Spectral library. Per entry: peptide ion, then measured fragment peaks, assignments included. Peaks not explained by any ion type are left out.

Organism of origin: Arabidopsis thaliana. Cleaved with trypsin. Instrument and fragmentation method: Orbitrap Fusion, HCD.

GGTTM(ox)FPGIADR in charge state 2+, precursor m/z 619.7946
[
86.096(1) immonium L/I
104.052(1) immonium M
120.081(2) immonium F
175.118(14) y1
198.086(4) b3-18
216.097(3) b3
231.078(3) int(TM(ox)-18)
249.089(8) int(TM(ox))
290.147(4) y2
299.135(8) b4-18
314.674(3) y6^2
361.183(10) y3
396.158(3) int(TM(ox)F)
446.170(6) b5-18
454.232(2) int(PGIAD)
531.287(9) y5
547.246(7) b6-64
587.794(6) prec-64^2
593.236(3) b6-18
628.340(100) y6
757.391(2) y7-18
775.408(56) y7
858.448(15) y8-64
922.443(15) y8
959.495(4) y9-64
1023.498(4) y9
]
How sure: 0.99

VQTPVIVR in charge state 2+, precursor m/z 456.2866
[
84.044(9) immonium Q-17
86.096(40) immonium L/I
112.087(3) immonium R-17
169.133(6) int(PV-28)
175.118(26) y1
197.128(9) int(PV)
200.139(6) a2
211.107(25) b2-17
228.134(54) b2
274.186(6) y2
292.199(15) y5^2
298.175(4) int(TPV)
310.210(6) int(PVI)
312.158(4) b3-17
329.180(4) b3
333.718(10) y6-18^2
370.242(4) y3-17
387.272(17) y3
397.747(7) y7-18^2
486.339(12) y4
566.366(3) y5-17
583.391(100) y5
684.438(77) y6
794.493(6) y7-18
795.473(12) y7-17
812.494(7) y7
]
How sure: 0.99

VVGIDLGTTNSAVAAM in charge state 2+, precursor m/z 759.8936
[
104.053(8) immonium M
115.086(12) int(AA-28)
143.081(19) int(AA)
143.118(11) int(GI-28)
150.058(100) y1
171.113(19) int(GI)
171.149(52) a2
199.144(48) b2
221.095(70) y2
242.150(11) int(AVA)
256.165(28) b3
286.140(10) int(GID)
292.133(15) y3
341.255(18) a4
369.250(13) b4
372.189(3) int(NSAV)
374.166(4) int(GTTN)
385.209(15) int(VGID)
399.224(5) int(GIDL)
466.266(4) b5-18
484.277(22) b5
569.365(6) a6
597.361(19) b6
654.380(6) b7
737.416(9) b8-18
755.424(10) b8
838.463(10) b9-18
856.472(7) b9
952.507(5) b10-18
970.515(12) b10
1039.540(39) b11-18
1057.550(24) b11
1110.577(39) b12-18
1111.564(15) b12-17
1128.587(62) b12
1227.652(5) b13
]
How sure: 0.99

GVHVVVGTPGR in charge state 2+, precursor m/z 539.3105
[
110.073(33) immonium H
129.104(14) a2
157.099(2) b2
175.122(5) y1
209.143(16) int(VH-28)
237.138(20) int(VH)
276.150(21) b3-18
294.161(73) b3
312.172(11) y3-17
329.199(6) y3
336.209(5) int(VHV)
365.236(9) a4
393.231(32) b4
430.245(4) y4
435.277(3) int(VHVV)
461.275(34) y9^2
464.303(3) a5
469.257(2) y5-18
487.270(28) y5
492.301(15) b5
530.316(3) prec-18^2
563.379(1) a6
568.333(1) y6-18
586.341(45) y6
591.373(5) b6
667.397(3) y7-18
668.386(1) y7-17
685.410(100) y7
784.480(52) y8
921.544(6) y9
]
How sure: 0.99

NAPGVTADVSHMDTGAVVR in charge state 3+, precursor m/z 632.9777
[
110.071(17) immonium H
155.081(44) int(PG)
158.092(70) a2
175.118(17) y1
254.148(25) int(PGV)
493.250(22) y9^2
501.318(20) y5
541.260(20) int(PGVTAD)
571.288(100) y17^3
602.365(26) y6
643.816(26) y12^2
679.329(31) y13^2
717.383(47) y7
720.838(21) y14-18^2
729.852(69) y14^2
779.376(24) y15^2
807.901(56) y16^2
848.423(45) y8
856.430(89) y17^2
985.485(37) y9
1072.529(58) y10
]
How sure: 0.99